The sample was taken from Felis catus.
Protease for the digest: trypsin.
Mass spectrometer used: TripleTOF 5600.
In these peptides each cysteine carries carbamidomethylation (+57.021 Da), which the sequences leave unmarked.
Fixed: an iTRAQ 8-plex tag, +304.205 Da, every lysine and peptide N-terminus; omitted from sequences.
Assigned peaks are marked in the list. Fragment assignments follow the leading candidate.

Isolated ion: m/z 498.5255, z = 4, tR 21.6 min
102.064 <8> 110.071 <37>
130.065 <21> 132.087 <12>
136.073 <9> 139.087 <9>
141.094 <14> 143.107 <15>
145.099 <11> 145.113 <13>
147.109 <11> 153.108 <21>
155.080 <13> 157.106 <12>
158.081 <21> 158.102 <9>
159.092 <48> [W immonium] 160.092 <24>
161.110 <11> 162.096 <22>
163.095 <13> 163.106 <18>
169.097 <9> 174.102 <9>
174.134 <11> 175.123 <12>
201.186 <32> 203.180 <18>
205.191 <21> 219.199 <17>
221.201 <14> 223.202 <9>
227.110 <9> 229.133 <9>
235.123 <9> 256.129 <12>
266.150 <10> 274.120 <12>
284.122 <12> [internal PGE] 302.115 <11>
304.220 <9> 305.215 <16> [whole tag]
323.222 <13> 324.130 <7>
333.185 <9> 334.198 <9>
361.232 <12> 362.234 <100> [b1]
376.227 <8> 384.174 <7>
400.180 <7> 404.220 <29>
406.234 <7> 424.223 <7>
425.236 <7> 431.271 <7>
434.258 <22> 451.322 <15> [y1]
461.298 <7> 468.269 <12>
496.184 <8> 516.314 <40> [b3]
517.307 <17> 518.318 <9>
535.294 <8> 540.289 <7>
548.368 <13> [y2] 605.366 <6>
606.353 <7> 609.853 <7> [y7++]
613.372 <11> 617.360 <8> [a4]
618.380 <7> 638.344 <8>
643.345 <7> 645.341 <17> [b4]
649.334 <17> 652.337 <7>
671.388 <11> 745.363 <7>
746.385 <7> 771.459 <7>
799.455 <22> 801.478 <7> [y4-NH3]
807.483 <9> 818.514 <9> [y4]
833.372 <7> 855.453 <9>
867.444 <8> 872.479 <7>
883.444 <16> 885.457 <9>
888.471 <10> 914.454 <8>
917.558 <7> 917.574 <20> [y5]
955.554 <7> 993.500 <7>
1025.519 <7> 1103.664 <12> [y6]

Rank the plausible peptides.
{"GPGEQDWVNRPK": 0.99}

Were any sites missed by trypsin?
Count: 0.

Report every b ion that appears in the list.
b1, b3 and b4.

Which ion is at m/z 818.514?
The ion at m/z 818.514 is y4, corresponding to the last 4 residues (NRPK), charge 1+.

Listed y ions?
y1, y2, y4, y5, y6 and y7.